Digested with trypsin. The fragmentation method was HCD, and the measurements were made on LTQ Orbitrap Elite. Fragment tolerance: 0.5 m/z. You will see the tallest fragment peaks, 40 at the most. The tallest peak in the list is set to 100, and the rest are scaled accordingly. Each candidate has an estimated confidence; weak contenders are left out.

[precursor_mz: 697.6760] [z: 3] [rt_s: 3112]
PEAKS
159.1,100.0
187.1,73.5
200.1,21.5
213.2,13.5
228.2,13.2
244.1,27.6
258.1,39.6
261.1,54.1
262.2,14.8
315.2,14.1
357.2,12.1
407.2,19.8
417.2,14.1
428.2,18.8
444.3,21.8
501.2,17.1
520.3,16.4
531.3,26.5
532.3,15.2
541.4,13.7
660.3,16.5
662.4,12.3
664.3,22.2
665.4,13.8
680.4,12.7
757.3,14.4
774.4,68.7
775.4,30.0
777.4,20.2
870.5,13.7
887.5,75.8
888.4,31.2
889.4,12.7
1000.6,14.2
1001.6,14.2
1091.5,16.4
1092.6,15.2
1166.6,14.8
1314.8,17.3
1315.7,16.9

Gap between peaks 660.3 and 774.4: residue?
The gap equals 114.1 and corresponds to asparagine (N), which has a residue mass of 114.0.

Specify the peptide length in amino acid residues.
19 residues long.

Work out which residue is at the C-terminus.
N (asparagine).

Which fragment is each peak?
261.1 is y(2) +KN, 417.2 is y(4) +GV, 531.3 is y(5) +N, 660.3 is y(6) +E, 774.4 is y(7) +N, 887.5 is y(8) +L, 1000.6 is y(9) +I, 1314.8 is y(12) +ADQ, 187.1 is b(2) +DA, 258.1 is b(3) +A, 444.3 is b(4) +W, 501.2 is b(5) +G, 664.3 is b(6) +Y, 777.4 is b(7) +I, 1091.5 is b(10) +ADQ, 244.1 is y(2)-NH3, 757.3 is y(7)-NH3, 870.5 is y(8)-NH3, 775.4 is y(7) isotope, 888.4 is y(8) isotope, 1315.7 is y(12) isotope

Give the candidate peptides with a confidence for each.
{"DAAWGYIADQILNENGVKN": "secure"}

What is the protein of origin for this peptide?
Extracellular solute-binding protein family 1 (Ccel_2112, B8I424, Ruminiclostridium cellulolyticum), residues 339 to 357.

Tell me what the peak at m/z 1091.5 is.
That's b(10) at m/z 1091.5, in other words the first 10 residues (DAAWGYIADQ), charge 1+.

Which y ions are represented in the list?
y2, y4, y5, y6, y7, y8, y9 and y12.